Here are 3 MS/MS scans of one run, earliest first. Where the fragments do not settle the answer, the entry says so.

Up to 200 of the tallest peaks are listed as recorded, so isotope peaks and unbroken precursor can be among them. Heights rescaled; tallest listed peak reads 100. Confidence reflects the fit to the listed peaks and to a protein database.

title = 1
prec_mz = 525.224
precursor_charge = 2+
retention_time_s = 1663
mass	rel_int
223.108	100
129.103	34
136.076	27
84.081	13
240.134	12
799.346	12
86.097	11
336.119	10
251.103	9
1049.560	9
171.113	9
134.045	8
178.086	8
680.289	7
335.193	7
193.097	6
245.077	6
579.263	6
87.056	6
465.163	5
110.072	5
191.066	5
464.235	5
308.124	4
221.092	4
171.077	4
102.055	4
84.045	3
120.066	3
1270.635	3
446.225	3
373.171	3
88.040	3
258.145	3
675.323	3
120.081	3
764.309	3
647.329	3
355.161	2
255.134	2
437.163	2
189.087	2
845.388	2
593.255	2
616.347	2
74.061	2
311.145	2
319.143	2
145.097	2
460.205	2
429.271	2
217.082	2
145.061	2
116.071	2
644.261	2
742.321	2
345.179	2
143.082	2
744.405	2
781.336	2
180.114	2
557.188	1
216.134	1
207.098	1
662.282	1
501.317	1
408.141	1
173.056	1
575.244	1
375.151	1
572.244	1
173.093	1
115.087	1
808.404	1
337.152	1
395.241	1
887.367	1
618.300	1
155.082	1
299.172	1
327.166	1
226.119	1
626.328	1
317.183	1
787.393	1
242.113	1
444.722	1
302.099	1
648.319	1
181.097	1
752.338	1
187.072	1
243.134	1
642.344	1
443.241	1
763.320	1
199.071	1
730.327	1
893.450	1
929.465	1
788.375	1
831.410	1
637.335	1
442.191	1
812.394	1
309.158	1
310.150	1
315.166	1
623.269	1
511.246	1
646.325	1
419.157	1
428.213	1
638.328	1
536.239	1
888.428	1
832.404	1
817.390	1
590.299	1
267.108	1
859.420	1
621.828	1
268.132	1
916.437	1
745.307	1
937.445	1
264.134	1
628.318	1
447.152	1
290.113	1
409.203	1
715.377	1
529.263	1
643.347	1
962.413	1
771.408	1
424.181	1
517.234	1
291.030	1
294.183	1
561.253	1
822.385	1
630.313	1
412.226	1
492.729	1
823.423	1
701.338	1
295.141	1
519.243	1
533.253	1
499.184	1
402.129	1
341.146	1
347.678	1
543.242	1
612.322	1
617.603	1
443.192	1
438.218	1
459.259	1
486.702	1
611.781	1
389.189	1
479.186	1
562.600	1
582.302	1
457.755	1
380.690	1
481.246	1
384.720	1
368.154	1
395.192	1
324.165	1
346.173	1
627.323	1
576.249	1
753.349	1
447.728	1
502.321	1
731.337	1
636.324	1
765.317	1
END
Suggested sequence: SYGYDEKST, confident
Theoretical neutral mass: 1048.4349 Da
Ion assignments: 120.066 (y1 +T), 207.098 (y2 +S), 335.193 (y3 +K), 464.235 (y4 +E), 579.263 (y5 +D), 742.321 (y6 +Y), 799.346 (y7 +G), 962.413 (y8 +Y), 251.103 (b2 +SY), 308.124 (b3 +G), 102.055 (y1-H2O), 189.087 (y2-H2O), 317.183 (y3-H2O), 446.225 (y4-H2O), 561.253 (y5-H2O), 781.336 (y7-H2O), 290.113 (b3-H2O), 223.108 (a2), 193.097 (int YG-CO), 216.134 (int KS), 217.082 (int DE-CO), 221.092 (int YG), 240.134 (int EK-H2O), 245.077 (int DE), 258.145 (int EK), 327.166 (int EKS-H2O), 336.119 (int GYD), 345.179 (int EKS), 355.161 (int DEK-H2O), 373.171 (int DEK), 408.141 (int YDE), 460.205 (int DEKS), 465.163 (int GYDE), 499.184 (int YGYD), 536.239 (int YDEK), 74.061 (imm T), 84.045 (imm E-H2O), 84.081 (imm K-NH3), 88.040 (imm D), 136.076 (imm Y)

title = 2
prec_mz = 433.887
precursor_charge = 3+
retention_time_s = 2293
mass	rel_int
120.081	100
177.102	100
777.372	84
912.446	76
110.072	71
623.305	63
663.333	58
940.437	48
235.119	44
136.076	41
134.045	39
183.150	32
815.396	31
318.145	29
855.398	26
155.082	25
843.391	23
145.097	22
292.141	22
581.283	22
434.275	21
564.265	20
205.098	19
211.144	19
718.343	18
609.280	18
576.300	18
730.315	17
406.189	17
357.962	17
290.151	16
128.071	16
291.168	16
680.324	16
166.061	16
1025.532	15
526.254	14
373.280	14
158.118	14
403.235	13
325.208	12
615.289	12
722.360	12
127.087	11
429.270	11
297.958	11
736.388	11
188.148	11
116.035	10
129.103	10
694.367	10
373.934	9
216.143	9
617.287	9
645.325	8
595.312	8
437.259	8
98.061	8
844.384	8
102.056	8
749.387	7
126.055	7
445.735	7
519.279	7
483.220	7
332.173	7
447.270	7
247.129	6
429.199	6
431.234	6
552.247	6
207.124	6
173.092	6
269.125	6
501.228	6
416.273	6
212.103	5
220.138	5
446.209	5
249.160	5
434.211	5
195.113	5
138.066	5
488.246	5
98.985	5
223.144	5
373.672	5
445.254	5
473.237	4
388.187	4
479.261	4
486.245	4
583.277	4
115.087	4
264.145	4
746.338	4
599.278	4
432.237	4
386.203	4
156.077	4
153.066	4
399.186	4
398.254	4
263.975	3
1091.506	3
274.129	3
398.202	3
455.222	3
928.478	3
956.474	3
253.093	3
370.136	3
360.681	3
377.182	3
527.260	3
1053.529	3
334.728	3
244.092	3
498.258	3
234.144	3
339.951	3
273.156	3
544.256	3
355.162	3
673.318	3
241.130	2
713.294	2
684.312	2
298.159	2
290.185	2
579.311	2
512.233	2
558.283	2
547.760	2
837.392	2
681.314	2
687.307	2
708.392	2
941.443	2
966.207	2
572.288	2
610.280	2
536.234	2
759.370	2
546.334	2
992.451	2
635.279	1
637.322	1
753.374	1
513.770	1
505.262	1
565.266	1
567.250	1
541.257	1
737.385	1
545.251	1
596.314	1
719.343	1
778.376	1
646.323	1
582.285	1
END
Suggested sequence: not identified

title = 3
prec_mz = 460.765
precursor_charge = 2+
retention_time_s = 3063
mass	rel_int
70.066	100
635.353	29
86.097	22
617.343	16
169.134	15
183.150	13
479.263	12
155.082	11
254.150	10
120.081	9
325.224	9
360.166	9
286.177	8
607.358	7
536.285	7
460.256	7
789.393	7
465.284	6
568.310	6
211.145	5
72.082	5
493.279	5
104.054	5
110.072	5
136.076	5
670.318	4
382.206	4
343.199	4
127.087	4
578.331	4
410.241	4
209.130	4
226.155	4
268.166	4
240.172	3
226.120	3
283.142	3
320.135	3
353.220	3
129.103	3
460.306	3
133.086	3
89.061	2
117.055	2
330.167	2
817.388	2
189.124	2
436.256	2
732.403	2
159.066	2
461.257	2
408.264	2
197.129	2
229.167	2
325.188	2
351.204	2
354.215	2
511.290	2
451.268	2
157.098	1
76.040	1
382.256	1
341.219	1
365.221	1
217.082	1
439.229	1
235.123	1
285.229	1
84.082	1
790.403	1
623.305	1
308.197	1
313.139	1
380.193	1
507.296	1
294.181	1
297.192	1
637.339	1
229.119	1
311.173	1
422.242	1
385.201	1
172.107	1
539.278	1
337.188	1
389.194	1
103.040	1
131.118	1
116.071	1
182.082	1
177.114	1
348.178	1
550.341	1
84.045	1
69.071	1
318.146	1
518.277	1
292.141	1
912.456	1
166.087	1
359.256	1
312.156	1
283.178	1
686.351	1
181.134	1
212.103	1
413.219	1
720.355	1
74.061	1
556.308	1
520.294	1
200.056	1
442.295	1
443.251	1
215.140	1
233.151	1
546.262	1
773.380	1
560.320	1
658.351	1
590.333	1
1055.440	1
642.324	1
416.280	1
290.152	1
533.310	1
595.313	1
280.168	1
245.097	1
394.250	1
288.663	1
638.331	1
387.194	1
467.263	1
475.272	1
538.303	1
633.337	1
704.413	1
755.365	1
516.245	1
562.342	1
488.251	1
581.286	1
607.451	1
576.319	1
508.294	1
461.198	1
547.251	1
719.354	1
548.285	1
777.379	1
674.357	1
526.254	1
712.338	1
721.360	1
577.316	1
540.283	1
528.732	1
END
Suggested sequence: VGPVGPAGPIG, confident
Theoretical neutral mass: 919.5127 Da
Ion assignments: 76.040 (y1 +G), 189.124 (y2 +I), 286.177 (y3 +P), 343.199 (y4 +G), 511.290 (y6 +PA), 568.310 (y7 +G), 157.098 (b2 +VG), 254.150 (b3 +P), 353.220 (b4 +V), 410.241 (b5 +G), 507.296 (b6 +P), 578.331 (b7 +A), 635.353 (b8 +G), 732.403 (b9 +P), 268.166 (y3-H2O), 325.188 (y4-H2O), 560.320 (b7-H2O), 617.343 (b8-H2O), 129.103 (a2), 226.155 (a3), 325.224 (a4), 607.358 (a8), 704.413 (a9), 127.087 (int GP-CO), 155.082 (int GP), 169.134 (int PV-CO), 183.150 (int PI-CO), 197.129 (int PV), 211.145 (int PI), 226.120 (int GPA), 283.142 (int GPAG), 311.173 (int GPVG), 351.204 (int PVGP), 422.242 (int PVGPA), 436.256 (int PAGPI), 479.263 (int PVGPAG), 70.066 (imm P), 72.082 (imm V), 86.097 (imm L/I)

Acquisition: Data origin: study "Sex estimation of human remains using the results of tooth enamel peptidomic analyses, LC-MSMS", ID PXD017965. Source species: Homo sapiens. Enamel etched with 1.5 M HCl (three 4-min or one 10-min incubation), dried, desalted on SDB-XC StageTips; nanoLC on 50 cm C18 column, Q Exactive Plus, data-dependent HCD MS/MS. Experimental condition: material: tooth enamel (archaeological remains). Enzyme: none (no digestion step).